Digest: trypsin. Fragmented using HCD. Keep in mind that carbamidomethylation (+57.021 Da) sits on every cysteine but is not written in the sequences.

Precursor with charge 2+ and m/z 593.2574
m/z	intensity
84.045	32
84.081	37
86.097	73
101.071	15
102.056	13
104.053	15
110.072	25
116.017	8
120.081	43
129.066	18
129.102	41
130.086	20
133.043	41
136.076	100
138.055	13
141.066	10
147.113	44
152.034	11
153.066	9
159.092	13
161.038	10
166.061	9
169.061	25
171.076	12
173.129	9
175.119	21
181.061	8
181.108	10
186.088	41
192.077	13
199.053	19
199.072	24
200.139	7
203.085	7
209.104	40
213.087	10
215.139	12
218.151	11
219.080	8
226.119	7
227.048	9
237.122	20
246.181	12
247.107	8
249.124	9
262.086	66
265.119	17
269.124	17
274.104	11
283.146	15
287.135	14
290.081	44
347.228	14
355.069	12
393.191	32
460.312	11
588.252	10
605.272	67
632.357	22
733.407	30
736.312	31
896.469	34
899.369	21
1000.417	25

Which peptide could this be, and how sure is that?
GQTYMPDMSR, probability 99%

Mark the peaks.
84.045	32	immonium Q-NH3
84.081	37	?
86.097	73	?
101.071	15	immonium Q
102.056	13	?
104.053	15	immonium M
110.072	25	?
116.017	8	?
120.081	43	?
129.066	18	?
129.102	41	?
130.086	20	?
133.043	41	?
136.076	100	immonium Y
138.055	13	?
141.066	10	?
147.113	44	?
152.034	11	?
153.066	9	?
159.092	13	?
161.038	10	?
166.061	9	?
169.061	25	b2-NH3
171.076	12	?
173.129	9	?
175.119	21	y1
181.061	8	?
181.108	10	?
186.088	41	b2
192.077	13	?
199.053	19	?
199.072	24	?
200.139	7	?
203.085	7	?
209.104	40	?
213.087	10	?
215.139	12	?
218.151	11	?
219.080	8	?
226.119	7	?
227.048	9	?
237.122	20	?
246.181	12	?
247.107	8	?
249.124	9	?
262.086	66	?
265.119	17	?
269.124	17	b3-H2O
274.104	11	?
283.146	15	?
287.135	14	b3
290.081	44	?
347.228	14	?
355.069	12	?
393.191	32	y3
460.312	11	?
588.252	10	?
605.272	67	y5
632.357	22	?
733.407	30	?
736.312	31	y6
896.469	34	?
899.369	21	y7
1000.417	25	y8

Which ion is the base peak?
Peak m/z 136.076 -> immonium Y: the immonium ion of tyrosine.